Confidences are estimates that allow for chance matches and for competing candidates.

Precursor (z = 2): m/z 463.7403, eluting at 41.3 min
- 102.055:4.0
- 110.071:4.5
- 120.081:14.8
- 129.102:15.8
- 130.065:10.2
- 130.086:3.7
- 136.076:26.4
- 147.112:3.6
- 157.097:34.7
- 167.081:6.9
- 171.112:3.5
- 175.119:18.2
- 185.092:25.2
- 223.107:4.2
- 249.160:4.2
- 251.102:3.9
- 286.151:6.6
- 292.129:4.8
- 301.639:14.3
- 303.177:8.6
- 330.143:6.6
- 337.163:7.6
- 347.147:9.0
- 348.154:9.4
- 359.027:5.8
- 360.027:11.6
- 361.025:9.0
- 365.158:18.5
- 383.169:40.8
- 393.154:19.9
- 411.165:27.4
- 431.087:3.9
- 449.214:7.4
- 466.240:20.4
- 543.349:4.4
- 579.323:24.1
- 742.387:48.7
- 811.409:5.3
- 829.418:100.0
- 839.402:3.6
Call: PSYLYQR (99%)
Mods: none; Molecular formula: C43H63N11O12; Precursor error: +0.3 ppm; Matched intensity: 60%; Bonds covered: 6 of 6; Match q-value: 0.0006; Neutral mass: 925.466 Da; Specificity: one end was not made by the enzyme; Order not shown by the fragments: none
Peak assignments:
175.119  y1
303.177  y2
466.240  y3
579.323  y4
742.387  y5
829.418  y6
185.092  b2
348.154  b3
286.151  y2-NH3
449.214  y3-NH3
811.409  y6-H2O
167.081  b2-H2O
330.143  b3-H2O
157.097  a2
223.107  internal-SY-CO
251.102  internal-SY
292.129  internal-YQ
136.076  imm(Y)

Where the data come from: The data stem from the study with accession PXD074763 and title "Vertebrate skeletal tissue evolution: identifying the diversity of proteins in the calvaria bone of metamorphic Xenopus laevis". Sampled organism(s): Xenopus laevis. Experimental condition: material: calvaria bone (frontoparietal); time: stage NF60 (metamorphic tadpole). The protease used was trypsin. Instrument: Q Exactive HF-X, HCD.